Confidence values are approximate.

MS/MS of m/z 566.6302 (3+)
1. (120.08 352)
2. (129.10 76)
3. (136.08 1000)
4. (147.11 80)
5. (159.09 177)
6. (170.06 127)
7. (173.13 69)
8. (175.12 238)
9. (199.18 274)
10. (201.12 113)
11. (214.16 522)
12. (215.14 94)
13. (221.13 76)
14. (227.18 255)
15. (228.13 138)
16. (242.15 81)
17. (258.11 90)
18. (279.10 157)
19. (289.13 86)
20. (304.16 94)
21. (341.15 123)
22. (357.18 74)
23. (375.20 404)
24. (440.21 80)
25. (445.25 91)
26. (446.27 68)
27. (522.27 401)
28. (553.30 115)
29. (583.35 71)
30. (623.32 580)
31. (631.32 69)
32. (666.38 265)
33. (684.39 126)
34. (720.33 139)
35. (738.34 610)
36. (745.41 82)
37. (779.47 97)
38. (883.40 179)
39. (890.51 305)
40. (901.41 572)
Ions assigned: 120.08 imm. F, 136.08 imm. Y, 175.12 y1, 199.18 a2, 215.14 int(TI), 227.18 b2, 228.13 int(VQ), 258.11 int(QE), 279.10 int(YD), 304.16 y2, 357.18 int(VQE), 375.20 y3, 522.27 y4, 583.35 b5, 623.32 y5, 666.38 b6-H2O, 684.39 b6, 720.33 y6-H2O, 738.34 y6, 779.47 b7-H2O, 883.40 y7-H2O, 901.41 y7
Peptide candidates: {"ILVQETIYDTFAER": "99%"}
Calculated monoisotopic mass: 1696.8672 Da
Precursor mass error: +0.9 ppm
Intensity explained: 73%
Bond coverage: 10 of 13
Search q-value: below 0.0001
Protein's organism: Photorhabdus laumondii
Precursor neutral mass: 1696.869 Da
Stretches of unproven order: V3-E5

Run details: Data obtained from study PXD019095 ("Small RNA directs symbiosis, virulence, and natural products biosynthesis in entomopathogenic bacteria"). Taxonomy: Photorhabdus laumondii. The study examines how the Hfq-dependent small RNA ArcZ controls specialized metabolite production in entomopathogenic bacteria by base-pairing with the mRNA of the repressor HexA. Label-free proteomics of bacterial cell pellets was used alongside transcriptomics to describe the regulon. Digested with trypsin. Instrument for these spectra: Q Exactive.